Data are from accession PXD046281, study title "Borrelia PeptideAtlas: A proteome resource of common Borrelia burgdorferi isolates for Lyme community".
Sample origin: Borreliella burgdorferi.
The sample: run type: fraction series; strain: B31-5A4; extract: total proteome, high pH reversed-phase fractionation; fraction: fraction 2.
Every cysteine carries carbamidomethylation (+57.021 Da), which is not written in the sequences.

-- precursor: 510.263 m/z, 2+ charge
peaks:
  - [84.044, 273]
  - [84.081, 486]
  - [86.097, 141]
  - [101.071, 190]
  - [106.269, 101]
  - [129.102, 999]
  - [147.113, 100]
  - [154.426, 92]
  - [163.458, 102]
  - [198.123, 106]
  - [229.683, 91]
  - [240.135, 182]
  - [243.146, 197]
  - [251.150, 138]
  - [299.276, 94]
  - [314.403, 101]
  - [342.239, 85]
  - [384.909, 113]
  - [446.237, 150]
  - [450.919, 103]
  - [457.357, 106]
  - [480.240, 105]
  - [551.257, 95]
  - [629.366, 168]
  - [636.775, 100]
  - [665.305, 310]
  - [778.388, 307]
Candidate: none found
Precursor neutral mass: 1018.511 Da